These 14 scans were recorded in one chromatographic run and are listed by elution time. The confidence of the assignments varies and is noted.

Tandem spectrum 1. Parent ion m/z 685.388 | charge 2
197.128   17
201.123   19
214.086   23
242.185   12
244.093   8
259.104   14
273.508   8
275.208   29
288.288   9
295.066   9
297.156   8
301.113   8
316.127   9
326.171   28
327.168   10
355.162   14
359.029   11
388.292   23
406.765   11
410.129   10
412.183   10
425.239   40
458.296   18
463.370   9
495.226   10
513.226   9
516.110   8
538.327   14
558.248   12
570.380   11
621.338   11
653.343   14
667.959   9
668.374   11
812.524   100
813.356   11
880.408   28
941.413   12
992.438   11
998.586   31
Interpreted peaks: 275.208: y2 +KK, 388.292: y3 +I, 812.524: y7, 406.765: y7(2+), 998.586: y9 +GE, 558.248: b6, 355.162: b4-NH3, 412.183: b5-NH3, 259.104: internal-GSN, 301.113: internal-NGE, 316.127: internal-GSNG, 326.171: internal-EPV, 425.239: internal-PVEV, 538.327: internal-PVEVI
Possible sequences:
#1 LGSNGEPVEVIKK: 90%

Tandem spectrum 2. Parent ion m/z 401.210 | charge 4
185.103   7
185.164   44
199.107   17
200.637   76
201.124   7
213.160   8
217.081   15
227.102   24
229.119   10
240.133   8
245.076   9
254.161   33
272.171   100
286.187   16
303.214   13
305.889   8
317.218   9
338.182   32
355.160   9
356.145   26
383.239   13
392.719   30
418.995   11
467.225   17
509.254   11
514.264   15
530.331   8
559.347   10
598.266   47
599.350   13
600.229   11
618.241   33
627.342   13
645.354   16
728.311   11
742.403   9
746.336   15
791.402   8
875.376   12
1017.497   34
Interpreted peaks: 303.214: y2 +RK, 200.637: y3(2+) +P, 791.402: y6 +EFD, 1017.497: y8 +PE, 509.254: y8(2+), 213.160: b2 +VL, 286.187: y2-NH3, 383.239: y3-NH3, 185.164: a2, 356.145: internal-PEE, 618.241: internal-PEEFD
Possible sequences:
#1 VLDEKPEEFDPRK: 90%

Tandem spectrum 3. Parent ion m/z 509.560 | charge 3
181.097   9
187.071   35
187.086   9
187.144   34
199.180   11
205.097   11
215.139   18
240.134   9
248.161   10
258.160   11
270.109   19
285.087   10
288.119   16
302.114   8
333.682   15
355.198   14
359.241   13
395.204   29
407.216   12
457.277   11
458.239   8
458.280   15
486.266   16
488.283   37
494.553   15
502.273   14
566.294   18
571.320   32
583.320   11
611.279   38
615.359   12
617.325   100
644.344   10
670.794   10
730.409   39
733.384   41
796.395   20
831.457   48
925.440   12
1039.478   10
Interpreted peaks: 395.204: y3 +GYR, 611.279: y5 +TD, 796.395: y7 +GK, 925.440: y8 +E, 1039.478: y9 +N, 670.794: y11(2+) +DW, 302.114: b2 +WD
Possible sequences:
#1 WDWNEGKTDGYR: 99%

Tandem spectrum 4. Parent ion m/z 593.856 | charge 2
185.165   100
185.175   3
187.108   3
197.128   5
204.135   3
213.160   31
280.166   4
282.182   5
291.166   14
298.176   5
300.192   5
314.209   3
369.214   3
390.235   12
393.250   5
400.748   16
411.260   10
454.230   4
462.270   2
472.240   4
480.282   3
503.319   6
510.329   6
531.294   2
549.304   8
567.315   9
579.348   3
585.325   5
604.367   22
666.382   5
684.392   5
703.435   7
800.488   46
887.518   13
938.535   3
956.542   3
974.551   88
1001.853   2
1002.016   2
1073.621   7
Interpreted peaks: 204.135: y2 +GK, 291.166: y3 +S, 390.235: y4 +V, 503.319: y5 +L, 604.367: y6 +T, 703.435: y7 +V, 800.488: y8 +P, 400.748: y8(2+), 887.518: y9 +S, 974.551: y10 +S, 1073.621: y11 +V, 213.160: b2 +LV, 300.192: b3 +S, 684.392: b7, 187.108: y2-NH3, 956.542: y10-H2O, 282.182: b3-H2O, 369.214: b4-H2O, 666.382: b7-H2O, 185.165: a2, 197.128: internal-PV, 280.166: internal-PVT-H2O, 298.176: internal-PVT, 314.209: internal-VTL, 411.260: internal-PVTL, 510.329: internal-PVTLV
Possible sequences:
#1 LVSSPVTLVSGK: 99%

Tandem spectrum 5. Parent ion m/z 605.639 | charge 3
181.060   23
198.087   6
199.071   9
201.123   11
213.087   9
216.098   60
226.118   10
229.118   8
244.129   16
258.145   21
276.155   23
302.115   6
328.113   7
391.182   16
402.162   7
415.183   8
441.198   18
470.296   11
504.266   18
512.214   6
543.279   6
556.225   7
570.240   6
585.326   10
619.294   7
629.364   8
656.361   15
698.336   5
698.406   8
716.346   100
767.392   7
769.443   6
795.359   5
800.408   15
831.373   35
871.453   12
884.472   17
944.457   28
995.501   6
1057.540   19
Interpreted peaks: 276.155: y2 +EK, 391.182: y3 +D, 504.266: y4 +I, 619.294: y5 +D, 716.346: y6 +P, 831.373: y7 +D, 944.457: y8 +I, 1057.540: y9 +L, 800.408: y14(2+), 216.098: b2 +SQ, 402.162: b4 +AD, 871.453: b8, 258.145: y2-H2O, 698.336: y6-H2O, 198.087: b2-H2O, 199.071: b2-NH3, 201.123: internal-DI-CO, 213.087: internal-DP, 229.118: internal-DI, 244.129: internal-DK, 328.113: internal-DPD, 415.183: internal-ADID, 441.198: internal-IDPD, 470.296: internal-IDKL, 570.240: internal-PDIDE
Possible sequences:
#1 SQADIDKLIDPDIDEK: 99%

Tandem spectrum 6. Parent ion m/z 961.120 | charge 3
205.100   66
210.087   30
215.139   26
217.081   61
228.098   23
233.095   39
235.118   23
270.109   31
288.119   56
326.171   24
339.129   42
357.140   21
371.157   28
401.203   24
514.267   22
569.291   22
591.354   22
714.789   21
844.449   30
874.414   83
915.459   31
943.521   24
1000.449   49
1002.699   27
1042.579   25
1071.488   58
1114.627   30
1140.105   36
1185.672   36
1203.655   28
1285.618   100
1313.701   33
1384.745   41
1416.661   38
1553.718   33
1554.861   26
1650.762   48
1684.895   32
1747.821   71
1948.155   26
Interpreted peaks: 1000.449: y10, 1071.488: y11 +A, 1285.618: y13 +TI, 1416.661: y14 +M, 1553.718: y15 +H, 1650.762: y16 +P, 1747.821: y17 +P, 874.414: y17(2+), 233.095: b2 +TM, 205.100: a2, 270.109: internal-TDA-H2O, 288.119: internal-TDA, 401.203: internal-TDAL
Possible sequences:
#1 TMTDALGTEITPPHMTIASYGGTGTAMR: 90%

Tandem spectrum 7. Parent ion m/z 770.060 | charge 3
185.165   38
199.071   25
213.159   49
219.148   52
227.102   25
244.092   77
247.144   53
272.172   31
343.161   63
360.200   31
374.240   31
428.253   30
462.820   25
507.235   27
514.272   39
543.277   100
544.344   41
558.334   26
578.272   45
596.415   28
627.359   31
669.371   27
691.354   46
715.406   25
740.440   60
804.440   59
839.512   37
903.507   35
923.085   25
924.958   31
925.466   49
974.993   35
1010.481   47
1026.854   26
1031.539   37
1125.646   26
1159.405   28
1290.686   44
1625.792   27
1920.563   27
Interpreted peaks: 360.200: y4, 507.235: y5 +M(+15.99), 578.272: y6 +A, 691.354: y7 +L, 804.440: y8 +I, 903.507: y9 +V, 1290.686: y14, 244.092: b2 +EN, 343.161: b3 +V, 514.272: y6-CH4SO, 627.359: y7-CH4SO, 740.440: y8-CH4SO, 839.512: y9-CH4SO, 974.993: y21-NH3(2+)
Possible sequences:
#1 ENVYAGGDIVTGGATVILAM(+15.99)GAGR: 90%

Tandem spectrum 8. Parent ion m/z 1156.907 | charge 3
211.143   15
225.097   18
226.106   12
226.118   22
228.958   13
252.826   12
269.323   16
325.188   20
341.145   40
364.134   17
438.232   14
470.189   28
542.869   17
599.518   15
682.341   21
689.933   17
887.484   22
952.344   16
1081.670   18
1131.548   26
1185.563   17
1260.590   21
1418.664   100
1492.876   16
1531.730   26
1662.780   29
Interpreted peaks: 887.484: y8, 1131.548: y10 +ED, 1260.590: y11 +E, 1418.664: y13 +GT, 1531.730: y14 +L, 1662.780: y15 +M, 325.188: internal-PLN, 341.145: internal-PQD, 470.189: internal-PQDE, 682.341: internal-PQDEVI
Possible sequences:
#1 LSQPLNISNASPQDEVIMLGTEEDLDETKGPK: 60%

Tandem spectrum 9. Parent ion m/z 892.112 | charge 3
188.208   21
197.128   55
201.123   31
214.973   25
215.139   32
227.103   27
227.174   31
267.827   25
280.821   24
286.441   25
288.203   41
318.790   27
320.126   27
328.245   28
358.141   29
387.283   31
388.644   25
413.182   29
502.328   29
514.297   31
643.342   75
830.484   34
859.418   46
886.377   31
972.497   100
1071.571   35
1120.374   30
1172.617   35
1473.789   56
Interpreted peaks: 288.203: y2 +LR, 514.297: y4 +PE, 643.342: y5 +E, 859.418: y7 +TD, 972.497: y8 +I, 1071.571: y9 +V, 1172.617: y10 +T
Possible sequences:
#1 YGNSPEATGLIEAGAATVITDEPELR: 90%

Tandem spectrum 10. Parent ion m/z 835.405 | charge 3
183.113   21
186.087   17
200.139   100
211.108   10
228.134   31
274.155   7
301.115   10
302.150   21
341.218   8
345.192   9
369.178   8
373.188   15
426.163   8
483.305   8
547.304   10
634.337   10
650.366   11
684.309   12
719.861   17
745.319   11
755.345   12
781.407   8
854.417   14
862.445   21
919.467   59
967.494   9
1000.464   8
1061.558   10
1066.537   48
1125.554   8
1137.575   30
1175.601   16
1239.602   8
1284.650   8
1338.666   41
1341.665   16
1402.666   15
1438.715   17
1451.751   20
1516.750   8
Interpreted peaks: 547.304: y4, 274.155: y4(2+), 634.337: y5 +S, 781.407: y6 +F, 967.494: y7 +W, 1125.554: y9 +GT, 1239.602: y10 +N, 1402.666: y11 +Y, 228.134: b2 +NI, 483.305: y4-CH4SO, 1061.558: y9-CH4SO, 1175.601: y10-CH4SO, 1338.666: y11-CH4SO, 1451.751: y12-CH4SO, 211.108: b2-NH3, 745.319: b7-NH3, 200.139: a2, 301.115: internal-GQD, 341.218: internal-NLI
Possible sequences:
#1 NIGQDYANLIYNGTWFSPM(+15.99)RK: 90%

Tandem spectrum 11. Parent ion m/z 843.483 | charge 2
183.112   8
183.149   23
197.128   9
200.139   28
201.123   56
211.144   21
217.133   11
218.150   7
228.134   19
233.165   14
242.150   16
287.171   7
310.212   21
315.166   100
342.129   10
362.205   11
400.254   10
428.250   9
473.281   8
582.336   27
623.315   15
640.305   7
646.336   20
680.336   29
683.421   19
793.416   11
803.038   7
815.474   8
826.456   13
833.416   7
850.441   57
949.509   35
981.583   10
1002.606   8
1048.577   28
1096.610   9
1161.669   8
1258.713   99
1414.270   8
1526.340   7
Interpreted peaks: 362.205: y3 +SQK, 623.315: y5 +NF, 680.336: y6 +G, 793.416: y7 +L, 850.441: y8 +G, 949.509: y9 +V, 1048.577: y10 +V, 1161.669: y11 +I, 1258.713: y12 +P, 201.123: b2 +SL, 315.166: b3 +N, 428.250: b4 +I, 833.416: y8-NH3, 183.112: b2-H2O, 287.171: a3, 400.254: a4, 183.149: internal-IP-CO, 200.139: internal-LN-CO, 211.144: internal-IP, 228.134: internal-LN, 310.212: internal-PIV
Possible sequences:
#1 SLNIPIVVGLGNFSQK: 99%

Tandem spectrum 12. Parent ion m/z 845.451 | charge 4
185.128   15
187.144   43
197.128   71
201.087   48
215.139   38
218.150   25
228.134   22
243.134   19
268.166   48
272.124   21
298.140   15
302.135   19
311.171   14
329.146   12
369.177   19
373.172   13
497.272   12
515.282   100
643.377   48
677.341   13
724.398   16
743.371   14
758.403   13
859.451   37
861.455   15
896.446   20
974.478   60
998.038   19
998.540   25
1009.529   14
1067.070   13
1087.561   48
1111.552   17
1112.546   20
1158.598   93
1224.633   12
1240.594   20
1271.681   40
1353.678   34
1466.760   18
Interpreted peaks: 218.150: y2 +AK, 515.282: y5 +PAE, 643.377: y6 +K, 758.403: y7 +D, 859.451: y8 +T, 974.478: y9 +D, 1087.561: y10 +I, 1158.598: y11 +A, 1271.681: y12 +I, 998.038: y20(2+), 215.139: b2 +LT, 497.272: y5-H2O, 197.128: b2-H2O, 268.166: b3-H2O, 187.144: a2, 185.128: internal-AL, 201.087: internal-AE, 228.134: internal-AGV, 243.134: internal-LE, 272.124: internal-AEA, 298.140: internal-PAE, 302.135: internal-TAE, 329.146: internal-AEAG, 369.177: internal-PAEA, 373.172: internal-TAEA, 998.540: y20(2+) M+1
Possible sequences:
#1 LTAEAGVLESYIHPGSQLGALIAIDTDKPAEAK: 90%

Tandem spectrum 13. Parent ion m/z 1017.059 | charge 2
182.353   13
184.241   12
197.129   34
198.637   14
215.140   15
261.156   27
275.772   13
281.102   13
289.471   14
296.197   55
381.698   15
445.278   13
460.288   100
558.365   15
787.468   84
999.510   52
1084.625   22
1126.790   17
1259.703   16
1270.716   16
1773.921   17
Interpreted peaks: 261.156: y2 +NK, 445.278: y4 +LA, 558.365: y5 +L, 215.140: b2 +IT, 1270.716: y12-CH4SO, 197.129: b2-H2O, 296.197: b3-H2O
Possible sequences:
#1 ITVLGAGSWGTTLAM(+15.99)LLANK: 60%

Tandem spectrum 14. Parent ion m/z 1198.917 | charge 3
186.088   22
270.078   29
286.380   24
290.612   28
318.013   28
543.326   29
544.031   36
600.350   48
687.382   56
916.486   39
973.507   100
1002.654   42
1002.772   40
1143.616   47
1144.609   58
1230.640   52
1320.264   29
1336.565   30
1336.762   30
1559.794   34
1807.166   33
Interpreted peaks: 543.326: y4, 600.350: y5 +G, 687.382: y6 +S, 916.486: y9 +SAA, 973.507: y10 +G, 1143.616: y12 +GL, 1230.640: y13 +S, 1559.794: y16 +TDL, 186.088: internal-GQ, 1144.609: y12 M+1
Possible sequences:
#1 SNGESFEIEADM(+15.99)VVAAIGQATDLSGLGSAASGPWLK: 60%

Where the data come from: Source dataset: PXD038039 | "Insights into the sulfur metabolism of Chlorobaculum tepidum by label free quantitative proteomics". The analysed material came from Chlorobaculum tepidum TLS. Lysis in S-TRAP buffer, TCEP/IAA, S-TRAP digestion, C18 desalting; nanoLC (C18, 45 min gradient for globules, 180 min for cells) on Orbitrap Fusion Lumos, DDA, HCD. Recorded for this sample: material: whole cell lysate; time: 40 hours post incubation. Digest: trypsin. Method used for fragmentation: HCD.